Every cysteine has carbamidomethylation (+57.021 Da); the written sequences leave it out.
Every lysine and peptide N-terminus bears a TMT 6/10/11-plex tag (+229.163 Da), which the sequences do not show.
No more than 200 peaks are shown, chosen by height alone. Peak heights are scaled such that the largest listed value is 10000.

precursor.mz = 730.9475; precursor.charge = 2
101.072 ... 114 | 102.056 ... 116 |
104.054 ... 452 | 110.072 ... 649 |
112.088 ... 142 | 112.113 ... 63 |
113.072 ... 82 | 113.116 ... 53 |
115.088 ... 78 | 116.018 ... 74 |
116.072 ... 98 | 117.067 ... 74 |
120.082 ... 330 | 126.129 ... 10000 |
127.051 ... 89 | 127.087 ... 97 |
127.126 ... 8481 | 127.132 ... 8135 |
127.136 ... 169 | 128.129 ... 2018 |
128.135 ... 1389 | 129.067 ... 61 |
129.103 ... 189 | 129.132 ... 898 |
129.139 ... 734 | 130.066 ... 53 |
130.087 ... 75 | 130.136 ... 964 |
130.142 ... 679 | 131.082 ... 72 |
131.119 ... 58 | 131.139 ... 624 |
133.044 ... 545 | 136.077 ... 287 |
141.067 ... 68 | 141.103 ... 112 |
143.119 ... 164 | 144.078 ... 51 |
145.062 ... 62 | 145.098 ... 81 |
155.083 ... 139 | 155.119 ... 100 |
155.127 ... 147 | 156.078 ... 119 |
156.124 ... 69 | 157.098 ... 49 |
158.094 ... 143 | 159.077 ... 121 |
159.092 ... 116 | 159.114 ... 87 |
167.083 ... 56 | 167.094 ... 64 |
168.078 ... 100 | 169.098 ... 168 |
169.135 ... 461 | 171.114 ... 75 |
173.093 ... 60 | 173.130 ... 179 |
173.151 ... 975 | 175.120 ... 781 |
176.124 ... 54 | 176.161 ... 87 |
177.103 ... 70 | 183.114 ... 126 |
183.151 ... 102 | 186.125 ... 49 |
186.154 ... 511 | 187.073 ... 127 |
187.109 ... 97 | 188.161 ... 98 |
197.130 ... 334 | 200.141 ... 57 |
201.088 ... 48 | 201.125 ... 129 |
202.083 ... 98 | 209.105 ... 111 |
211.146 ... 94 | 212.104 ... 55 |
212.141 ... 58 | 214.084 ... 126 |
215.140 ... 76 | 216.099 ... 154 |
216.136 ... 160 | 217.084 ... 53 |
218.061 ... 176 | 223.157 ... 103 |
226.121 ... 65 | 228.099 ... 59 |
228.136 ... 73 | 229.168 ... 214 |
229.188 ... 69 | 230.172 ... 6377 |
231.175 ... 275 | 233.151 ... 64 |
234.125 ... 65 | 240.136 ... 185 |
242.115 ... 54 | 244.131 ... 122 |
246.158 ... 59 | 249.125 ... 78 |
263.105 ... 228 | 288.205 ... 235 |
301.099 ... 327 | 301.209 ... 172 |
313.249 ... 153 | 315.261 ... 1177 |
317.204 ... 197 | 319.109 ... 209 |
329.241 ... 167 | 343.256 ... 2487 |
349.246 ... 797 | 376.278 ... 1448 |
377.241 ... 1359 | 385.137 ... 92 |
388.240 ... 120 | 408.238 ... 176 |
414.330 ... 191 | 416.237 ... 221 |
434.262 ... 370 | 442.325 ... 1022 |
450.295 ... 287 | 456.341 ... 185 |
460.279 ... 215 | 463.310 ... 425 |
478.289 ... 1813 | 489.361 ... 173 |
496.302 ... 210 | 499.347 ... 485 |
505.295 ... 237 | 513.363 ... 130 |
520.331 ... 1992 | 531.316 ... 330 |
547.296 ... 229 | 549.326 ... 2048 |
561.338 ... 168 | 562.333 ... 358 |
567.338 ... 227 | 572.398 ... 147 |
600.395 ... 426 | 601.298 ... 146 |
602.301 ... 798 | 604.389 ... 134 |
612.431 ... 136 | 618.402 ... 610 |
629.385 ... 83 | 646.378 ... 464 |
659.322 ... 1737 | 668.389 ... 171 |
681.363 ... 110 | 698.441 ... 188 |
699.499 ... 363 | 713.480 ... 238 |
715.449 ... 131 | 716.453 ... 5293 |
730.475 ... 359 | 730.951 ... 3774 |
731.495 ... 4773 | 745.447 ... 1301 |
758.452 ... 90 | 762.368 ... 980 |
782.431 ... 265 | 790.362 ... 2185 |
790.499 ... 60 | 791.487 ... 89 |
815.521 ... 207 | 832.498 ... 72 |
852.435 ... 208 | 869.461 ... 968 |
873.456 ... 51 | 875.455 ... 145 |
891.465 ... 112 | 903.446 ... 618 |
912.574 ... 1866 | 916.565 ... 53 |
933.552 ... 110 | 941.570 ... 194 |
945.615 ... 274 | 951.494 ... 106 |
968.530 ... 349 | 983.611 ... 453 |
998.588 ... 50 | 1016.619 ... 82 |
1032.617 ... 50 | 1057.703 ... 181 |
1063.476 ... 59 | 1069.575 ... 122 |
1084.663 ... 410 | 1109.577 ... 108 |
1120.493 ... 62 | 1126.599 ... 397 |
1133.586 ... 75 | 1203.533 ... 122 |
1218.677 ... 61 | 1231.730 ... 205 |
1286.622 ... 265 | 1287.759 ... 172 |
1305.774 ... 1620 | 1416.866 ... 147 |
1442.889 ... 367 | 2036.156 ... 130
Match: FTAPVPVGSK [99%]
Mods: only the fixed ones | Elemental formula: C63[13C]8H115N13[15N]2O17 | Calculated monoisotopic mass: 1459.8804 Da | Precursor error: +0.0 ppm | Bond coverage: 8 of 9 | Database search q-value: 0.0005
Labelled peaks: F immonium 120.082; reporter 126.129; reporter 127.126; reporter 127.132; reporter 127.136; reporter 128.129; reporter 128.135; reporter 129.132; reporter 129.139; reporter 130.136; reporter 130.142; reporter 131.139; int. VGS-H2O 226.121; tag ion 230.172; tag ion isotope 231.175; int. VGS 244.131; a1 349.246; y1 376.278; b1 377.241; a2 450.295; b2-H2O 460.279; y2 463.310; b2 478.289; y3 520.331; b3-H2O 531.316; b3 549.326; b4 646.378; y5-H2O 698.441; y5 716.453; prec++ 730.951; b5 745.447; y6 815.521; y7 912.574; b7 941.570; y8 983.611; b8 998.588; y9 1084.663

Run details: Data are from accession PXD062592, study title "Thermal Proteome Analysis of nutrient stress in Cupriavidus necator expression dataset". Origin (species): Cupriavidus necator H16. Cleaved with trypsin. Acquisition instrument: Q Exactive. Multiply charged fragments may be listed at their singly charged m/z, since the data were charge-deconvoluted.